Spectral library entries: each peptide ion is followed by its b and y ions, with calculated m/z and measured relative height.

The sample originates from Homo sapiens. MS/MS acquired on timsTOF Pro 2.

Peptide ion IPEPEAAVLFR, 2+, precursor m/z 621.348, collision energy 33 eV
340.187 <69> <b3>
435.271 <46> <y3>
534.340 <64> <y4>
605.377 <46> <y5>
676.414 <100> <y6>
708.356 <55> <b7>
805.457 <24> <y7>
902.509 <92> <y8>
1031.552 <62> <y9>
1128.605 <28> <y10>

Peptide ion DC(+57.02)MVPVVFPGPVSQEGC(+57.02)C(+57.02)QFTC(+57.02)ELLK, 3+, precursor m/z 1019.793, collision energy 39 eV
276.065 <40> <b2>
407.105 <23> <b3>
506.174 <100> <b4>
603.227 <21> <b5>
702.295 <35> <b6>
763.402 <26> <y6>
801.363 <19> <b7>
910.470 <20> <y7>
948.432 <35> <b8>
978.437 <28> <y16++>
1055.474 <43> <y18++>
1129.008 <48> <y19++>
1276.603 <52> <y22++>

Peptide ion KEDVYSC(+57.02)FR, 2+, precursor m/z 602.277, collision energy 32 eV
472.240 <88> <b4>
569.250 <84> <y4>
635.304 <67> <b5>
732.313 <100> <y5>
831.382 <79> <y6>
946.409 <69> <y7>
1075.451 <68> <y8>